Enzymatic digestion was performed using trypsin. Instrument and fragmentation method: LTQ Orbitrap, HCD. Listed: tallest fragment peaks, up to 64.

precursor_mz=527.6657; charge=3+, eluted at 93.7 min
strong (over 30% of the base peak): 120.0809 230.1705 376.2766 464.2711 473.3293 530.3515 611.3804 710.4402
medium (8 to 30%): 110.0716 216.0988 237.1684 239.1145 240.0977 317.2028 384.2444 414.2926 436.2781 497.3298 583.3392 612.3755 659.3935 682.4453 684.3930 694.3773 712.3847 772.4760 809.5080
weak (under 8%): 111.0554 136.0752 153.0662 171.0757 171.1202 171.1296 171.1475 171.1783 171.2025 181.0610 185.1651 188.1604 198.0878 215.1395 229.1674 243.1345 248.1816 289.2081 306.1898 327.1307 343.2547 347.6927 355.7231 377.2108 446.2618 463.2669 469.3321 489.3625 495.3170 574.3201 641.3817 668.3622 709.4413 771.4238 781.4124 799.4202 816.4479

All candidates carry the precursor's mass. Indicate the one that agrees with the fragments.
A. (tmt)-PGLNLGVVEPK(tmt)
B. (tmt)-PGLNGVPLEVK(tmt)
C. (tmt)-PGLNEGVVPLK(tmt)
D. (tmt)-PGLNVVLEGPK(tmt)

D, sequence (tmt)-PGLNVVLEGPK(tmt). The matched b and y ions number 6 for A, 4 for B, 5 for C and 11 for D.

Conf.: near certain, 99%
Fragment ions:
  376.2766 y1 +K(tmt)
  473.3293 y2 +P
  237.1684 y2^2
  530.3515 y3 +G
  659.3935 y4 +E
  772.4760 y5 +L
  436.2781 y6^2 +V
  384.2444 b2 +(tmt)-PG
  497.3298 b3 +L
  710.4402 b5 +NV
  809.5080 b6 +V
  641.3817 y4-18
  469.3321 a3
  682.4453 a5
  215.1395 LE-28 internal
  243.1345 LE internal
  230.1705 tag ion